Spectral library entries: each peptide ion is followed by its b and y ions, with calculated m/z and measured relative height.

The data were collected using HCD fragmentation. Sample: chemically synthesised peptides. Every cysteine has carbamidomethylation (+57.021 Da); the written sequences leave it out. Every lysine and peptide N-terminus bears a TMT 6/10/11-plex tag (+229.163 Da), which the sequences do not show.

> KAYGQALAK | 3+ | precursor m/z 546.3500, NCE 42
mz:294.218 ab:16 b_1++
mz:329.736 ab:16 b_2++
mz:376.276 ab:100 y_1
mz:411.268 ab:13 b_3++
mz:439.779 ab:17 b_4++
mz:447.313 ab:57 y_2
mz:503.808 ab:61 b_5++
mz:539.326 ab:40 b_6++
mz:560.397 ab:20 y_3
mz:587.428 ab:8 b_1
mz:595.869 ab:13 b_7++
mz:631.434 ab:23 y_4
mz:658.465 ab:8 b_2
mz:816.514 ab:16 y_6
mz:979.577 ab:10 y_7
mz:1006.609 ab:9 b_5
mz:1050.615 ab:9 y_8
mz:1077.646 ab:8 b_6

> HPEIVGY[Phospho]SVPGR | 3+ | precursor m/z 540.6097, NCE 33
mz:165.100 ab:2 y_3++
mz:175.119 ab:7 y_1
mz:232.140 ab:3 y_2
mz:297.166 ab:100 b_3++
mz:329.193 ab:65 y_3
mz:353.708 ab:69 b_4++
mz:367.229 ab:55 b_1
mz:403.242 ab:8 b_5++
mz:408.176 ab:13 y_7++
mz:428.262 ab:8 y_4
mz:431.753 ab:8 b_6++
mz:457.710 ab:18 y_8++
mz:515.294 ab:21 y_5
mz:553.268 ab:6 b_7++
mz:593.324 ab:50 b_3
mz:596.784 ab:2 b_8++
mz:627.300 ab:4 y_11++
mz:706.409 ab:29 b_4
mz:758.323 ab:14 y_6
mz:805.477 ab:11 b_5
mz:815.345 ab:71 y_7
mz:862.498 ab:2 b_6
mz:914.413 ab:23 y_8
mz:1027.497 ab:5 y_9

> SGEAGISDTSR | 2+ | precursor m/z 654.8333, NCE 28
mz:175.119 ab:13 y_1
mz:262.151 ab:4 y_2
mz:317.202 ab:9 b_1
mz:363.199 ab:100 y_3
mz:374.224 ab:3 b_2
mz:503.266 ab:19 b_3
mz:565.258 ab:2 y_5
mz:574.303 ab:6 b_4
mz:631.325 ab:10 b_5
mz:735.363 ab:5 y_7
mz:744.409 ab:13 b_6
mz:806.400 ab:14 y_8
mz:831.441 ab:5 b_7
mz:946.468 ab:58 b_8
mz:992.464 ab:7 y_10
mz:1047.516 ab:6 b_9
mz:1134.548 ab:6 b_10